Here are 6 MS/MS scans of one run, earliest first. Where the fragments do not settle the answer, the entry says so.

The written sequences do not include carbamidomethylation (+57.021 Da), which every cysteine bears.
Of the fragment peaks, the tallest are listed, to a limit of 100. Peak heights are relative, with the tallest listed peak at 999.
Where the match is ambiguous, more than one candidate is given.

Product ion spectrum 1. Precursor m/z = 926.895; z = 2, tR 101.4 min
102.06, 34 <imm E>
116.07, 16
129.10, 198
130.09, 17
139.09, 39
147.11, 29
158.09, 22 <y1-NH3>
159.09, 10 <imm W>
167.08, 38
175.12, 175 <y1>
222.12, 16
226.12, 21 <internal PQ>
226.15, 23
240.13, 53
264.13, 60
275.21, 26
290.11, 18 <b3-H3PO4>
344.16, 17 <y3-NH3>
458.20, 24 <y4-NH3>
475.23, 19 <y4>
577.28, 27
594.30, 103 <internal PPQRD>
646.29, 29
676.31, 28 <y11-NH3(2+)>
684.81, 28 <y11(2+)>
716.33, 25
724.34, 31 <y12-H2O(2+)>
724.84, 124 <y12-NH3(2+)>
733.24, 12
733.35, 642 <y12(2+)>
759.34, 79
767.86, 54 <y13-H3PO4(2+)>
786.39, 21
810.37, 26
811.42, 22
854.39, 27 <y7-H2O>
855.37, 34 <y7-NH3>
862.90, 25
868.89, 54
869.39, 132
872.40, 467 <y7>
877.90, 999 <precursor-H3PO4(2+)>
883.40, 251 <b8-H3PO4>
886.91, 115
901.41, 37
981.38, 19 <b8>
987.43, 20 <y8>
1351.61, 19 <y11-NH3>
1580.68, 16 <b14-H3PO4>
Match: YGS[+79.9663]PPQRDPNWNGER
Confidence: 0.99
PTMs: phosphorylation on S3 | Molecular formula: C76H110N25O28P | Explained intensity: 74% | Source protein: Protein CASC3 (CASC3, O15234) | Residues: 263-277

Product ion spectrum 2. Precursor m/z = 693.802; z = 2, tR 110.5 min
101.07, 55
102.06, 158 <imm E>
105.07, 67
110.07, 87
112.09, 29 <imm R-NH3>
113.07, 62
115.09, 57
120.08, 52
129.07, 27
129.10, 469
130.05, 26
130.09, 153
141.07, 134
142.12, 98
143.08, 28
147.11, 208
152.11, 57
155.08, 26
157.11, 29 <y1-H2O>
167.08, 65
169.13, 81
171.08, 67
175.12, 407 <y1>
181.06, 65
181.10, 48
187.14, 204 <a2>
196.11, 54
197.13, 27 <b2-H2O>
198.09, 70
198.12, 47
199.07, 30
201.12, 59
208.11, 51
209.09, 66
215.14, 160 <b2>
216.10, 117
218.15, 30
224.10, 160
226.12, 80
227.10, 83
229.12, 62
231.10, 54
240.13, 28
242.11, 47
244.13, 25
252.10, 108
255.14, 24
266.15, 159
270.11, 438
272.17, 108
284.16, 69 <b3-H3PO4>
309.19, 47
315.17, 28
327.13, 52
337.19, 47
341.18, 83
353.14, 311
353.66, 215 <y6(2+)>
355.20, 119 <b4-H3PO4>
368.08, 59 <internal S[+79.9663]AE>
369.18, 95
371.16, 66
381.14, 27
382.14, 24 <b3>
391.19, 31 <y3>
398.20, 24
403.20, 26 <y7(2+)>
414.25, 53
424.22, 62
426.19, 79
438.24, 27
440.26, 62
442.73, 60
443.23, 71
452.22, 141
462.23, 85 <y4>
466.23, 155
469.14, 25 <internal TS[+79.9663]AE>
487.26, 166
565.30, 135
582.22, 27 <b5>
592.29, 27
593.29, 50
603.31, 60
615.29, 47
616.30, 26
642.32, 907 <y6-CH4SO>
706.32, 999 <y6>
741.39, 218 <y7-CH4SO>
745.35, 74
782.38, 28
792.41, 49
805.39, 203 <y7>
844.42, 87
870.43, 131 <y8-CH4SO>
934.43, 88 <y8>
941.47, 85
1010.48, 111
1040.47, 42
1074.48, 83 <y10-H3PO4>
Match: LTS[+79.9663]AEVPM[+15.9949]ATDR
Confidence: 0.98
PTMs: phosphorylation on S3 and oxidation on M8 | Molecular formula: C53H92N15O24PS | Explained intensity: 41% | Source protein: Rho family-interacting cell polarization regulator 2 (RIPOR2, Q9Y4F9) | Residues: 571-582

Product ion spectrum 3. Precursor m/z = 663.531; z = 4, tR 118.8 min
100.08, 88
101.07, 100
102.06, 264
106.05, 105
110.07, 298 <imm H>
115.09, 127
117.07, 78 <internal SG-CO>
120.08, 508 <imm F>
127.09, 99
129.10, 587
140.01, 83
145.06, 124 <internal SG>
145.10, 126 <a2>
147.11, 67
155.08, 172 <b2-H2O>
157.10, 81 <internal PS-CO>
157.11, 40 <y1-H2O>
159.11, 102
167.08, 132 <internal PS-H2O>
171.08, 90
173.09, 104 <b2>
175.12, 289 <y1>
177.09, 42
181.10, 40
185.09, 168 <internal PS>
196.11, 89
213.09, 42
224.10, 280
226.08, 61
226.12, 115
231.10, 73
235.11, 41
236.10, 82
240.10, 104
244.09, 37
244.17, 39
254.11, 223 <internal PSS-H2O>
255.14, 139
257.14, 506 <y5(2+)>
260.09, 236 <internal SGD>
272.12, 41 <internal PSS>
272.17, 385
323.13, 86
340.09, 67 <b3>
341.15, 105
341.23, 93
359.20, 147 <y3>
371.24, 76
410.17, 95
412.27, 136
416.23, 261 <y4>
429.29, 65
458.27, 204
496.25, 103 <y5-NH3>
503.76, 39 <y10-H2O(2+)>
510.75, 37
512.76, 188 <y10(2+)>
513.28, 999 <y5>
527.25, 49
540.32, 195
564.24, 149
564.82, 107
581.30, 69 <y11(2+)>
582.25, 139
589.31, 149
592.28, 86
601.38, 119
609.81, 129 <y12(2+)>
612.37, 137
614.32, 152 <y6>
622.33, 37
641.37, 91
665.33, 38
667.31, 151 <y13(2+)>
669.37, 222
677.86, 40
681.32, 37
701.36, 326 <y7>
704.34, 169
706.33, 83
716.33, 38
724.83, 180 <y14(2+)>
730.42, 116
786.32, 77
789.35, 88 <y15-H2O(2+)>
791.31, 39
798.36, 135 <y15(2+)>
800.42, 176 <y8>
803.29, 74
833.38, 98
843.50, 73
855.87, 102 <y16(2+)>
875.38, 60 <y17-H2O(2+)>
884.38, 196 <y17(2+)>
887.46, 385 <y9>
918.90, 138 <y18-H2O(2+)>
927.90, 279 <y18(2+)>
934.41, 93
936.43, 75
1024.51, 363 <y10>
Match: ATS[+79.9663]PSSSVSGDFDDGHHSVSTPGPSR
Confidence: 0.75
Competing matches: ATSPS[+79.9663]SSVSGDFDDGHHSVSTPGPSR 0.10; ATSPSS[+79.9663]SVSGDFDDGHHSVSTPGPSR 0.05; ATSPSSS[+79.9663]VSGDFDDGHHSVSTPGPSR 0.05
Positional isomers that this scan does not fully resolve.
Source protein: Protein polybromo-1 (PBRM1, Q86U86) | Residues: 8-33

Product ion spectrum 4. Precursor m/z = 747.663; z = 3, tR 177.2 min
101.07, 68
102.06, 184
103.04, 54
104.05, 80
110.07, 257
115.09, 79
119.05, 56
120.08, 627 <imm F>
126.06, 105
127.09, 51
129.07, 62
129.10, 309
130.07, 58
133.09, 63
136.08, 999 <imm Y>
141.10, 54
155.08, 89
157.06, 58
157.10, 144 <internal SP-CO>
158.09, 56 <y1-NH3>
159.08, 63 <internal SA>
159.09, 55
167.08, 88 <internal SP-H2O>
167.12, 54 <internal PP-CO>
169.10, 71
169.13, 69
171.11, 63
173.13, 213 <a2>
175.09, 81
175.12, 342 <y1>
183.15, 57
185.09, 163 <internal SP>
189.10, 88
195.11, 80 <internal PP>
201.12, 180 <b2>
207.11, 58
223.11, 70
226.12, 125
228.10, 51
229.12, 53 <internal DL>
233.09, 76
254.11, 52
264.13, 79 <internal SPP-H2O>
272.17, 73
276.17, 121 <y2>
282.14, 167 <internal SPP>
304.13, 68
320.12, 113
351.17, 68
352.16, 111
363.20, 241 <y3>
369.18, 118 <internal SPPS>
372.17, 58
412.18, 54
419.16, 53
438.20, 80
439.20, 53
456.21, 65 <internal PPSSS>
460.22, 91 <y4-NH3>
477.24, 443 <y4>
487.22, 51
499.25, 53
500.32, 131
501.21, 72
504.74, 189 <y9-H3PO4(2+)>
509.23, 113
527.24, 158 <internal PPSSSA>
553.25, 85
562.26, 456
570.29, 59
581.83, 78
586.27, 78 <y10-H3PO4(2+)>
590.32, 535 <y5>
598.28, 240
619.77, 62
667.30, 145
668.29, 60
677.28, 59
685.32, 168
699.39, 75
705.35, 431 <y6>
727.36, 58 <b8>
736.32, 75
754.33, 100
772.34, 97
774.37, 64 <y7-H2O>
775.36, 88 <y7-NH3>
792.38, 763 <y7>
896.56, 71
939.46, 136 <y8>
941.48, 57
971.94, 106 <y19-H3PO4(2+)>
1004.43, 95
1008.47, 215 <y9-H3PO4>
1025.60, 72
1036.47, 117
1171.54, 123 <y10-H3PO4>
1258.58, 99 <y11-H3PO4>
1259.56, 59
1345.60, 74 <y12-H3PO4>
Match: LSPPSSSAASSYS[+79.9663]FSDLNSTR
Confidence: 0.99
PTMs: phosphorylation on S13 | Molecular formula: C91H142N25O39P | Explained intensity: 56% | Source protein: Emerin (EMD, P50402) | Residues: 48-68

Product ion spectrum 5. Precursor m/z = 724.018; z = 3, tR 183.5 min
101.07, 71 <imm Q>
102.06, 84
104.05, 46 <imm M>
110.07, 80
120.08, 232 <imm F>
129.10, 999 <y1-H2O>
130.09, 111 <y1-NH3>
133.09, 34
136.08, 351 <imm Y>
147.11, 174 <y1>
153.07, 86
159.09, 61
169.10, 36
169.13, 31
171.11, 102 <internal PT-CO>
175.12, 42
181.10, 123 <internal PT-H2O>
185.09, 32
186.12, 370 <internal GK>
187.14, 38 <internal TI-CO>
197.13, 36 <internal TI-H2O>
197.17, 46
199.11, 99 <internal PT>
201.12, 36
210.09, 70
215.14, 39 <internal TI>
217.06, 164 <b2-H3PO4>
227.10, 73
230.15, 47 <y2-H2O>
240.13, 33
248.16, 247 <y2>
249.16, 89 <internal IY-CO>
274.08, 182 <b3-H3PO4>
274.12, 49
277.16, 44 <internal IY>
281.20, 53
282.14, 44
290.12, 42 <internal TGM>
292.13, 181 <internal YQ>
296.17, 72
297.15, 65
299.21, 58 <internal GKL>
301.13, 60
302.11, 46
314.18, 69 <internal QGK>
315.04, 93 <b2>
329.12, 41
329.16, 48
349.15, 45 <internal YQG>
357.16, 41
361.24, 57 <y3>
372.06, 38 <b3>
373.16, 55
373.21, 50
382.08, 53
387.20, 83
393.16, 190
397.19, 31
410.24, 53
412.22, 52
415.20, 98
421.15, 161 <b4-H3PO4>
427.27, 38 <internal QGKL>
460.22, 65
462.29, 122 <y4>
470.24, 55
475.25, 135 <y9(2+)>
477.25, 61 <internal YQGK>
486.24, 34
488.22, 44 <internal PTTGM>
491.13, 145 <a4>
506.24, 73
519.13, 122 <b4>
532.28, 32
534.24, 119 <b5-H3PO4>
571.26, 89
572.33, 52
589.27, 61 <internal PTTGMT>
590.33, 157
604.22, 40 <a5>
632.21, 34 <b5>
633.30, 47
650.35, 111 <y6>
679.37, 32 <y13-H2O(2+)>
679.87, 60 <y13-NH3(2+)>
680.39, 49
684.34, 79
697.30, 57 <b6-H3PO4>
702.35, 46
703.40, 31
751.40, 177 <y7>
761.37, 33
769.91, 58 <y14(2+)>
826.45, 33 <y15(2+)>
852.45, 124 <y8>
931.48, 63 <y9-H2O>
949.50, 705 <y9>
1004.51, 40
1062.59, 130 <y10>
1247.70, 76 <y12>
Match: M[+15.9949]S[+79.9663]GFIYQGKLPTTGMTITK
Confidence: 0.99
PTMs: oxidation on M1 and phosphorylation on S2 | Molecular formula: C93H153N22O31PS2 | Explained intensity: 71% | Source protein: Rho guanine nucleotide exchange factor 7 (ARHGEF7, Q14155) | Residues: 517-535

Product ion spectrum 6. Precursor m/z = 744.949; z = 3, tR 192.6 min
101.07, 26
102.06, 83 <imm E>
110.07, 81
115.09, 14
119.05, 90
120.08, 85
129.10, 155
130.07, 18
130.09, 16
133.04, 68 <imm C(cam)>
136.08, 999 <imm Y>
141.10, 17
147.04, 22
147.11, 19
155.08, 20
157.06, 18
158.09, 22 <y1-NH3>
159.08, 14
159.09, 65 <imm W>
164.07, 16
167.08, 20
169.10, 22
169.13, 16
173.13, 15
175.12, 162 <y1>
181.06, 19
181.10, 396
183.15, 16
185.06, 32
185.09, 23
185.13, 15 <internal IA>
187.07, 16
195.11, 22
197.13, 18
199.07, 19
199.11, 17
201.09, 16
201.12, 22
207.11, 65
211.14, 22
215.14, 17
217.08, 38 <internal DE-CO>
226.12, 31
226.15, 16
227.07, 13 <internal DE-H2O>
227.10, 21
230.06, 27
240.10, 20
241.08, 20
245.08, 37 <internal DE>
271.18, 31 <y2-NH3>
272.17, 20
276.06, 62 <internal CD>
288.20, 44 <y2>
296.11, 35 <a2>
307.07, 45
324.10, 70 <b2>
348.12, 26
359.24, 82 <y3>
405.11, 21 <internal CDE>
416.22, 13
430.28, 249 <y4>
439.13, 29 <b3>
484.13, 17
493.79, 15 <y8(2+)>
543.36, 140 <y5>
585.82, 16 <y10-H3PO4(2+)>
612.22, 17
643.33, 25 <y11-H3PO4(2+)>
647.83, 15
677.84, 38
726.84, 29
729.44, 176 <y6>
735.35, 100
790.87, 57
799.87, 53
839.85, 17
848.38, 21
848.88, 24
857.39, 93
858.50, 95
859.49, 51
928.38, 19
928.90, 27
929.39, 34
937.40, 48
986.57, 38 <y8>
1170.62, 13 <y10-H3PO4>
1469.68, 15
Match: YCDEDS[+79.9663]DS[+79.9663]DKEWIAALR
Confidence: 0.99
PTMs: phosphorylation on S6 and phosphorylation on S8 | Molecular formula: C87H131N23O40P2S | Explained intensity: 51% | Source protein: E3 ubiquitin-protein ligase Praja-1 (PJA1, Q8NG27) | Residues: 360-376

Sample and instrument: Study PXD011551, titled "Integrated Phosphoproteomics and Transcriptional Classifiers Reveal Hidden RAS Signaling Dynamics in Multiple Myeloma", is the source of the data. Taxonomy: Homo sapiens. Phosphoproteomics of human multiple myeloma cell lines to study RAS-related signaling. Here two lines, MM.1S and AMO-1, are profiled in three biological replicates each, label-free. Experimental condition: health: multiple myeloma; strain: AMO-1; extract: phosphopeptide enrichment (Fe3+-IMAC). Enzyme used for proteolysis: trypsin. The fragmentation method was HCD, and the measurements were made on Q Exactive Plus.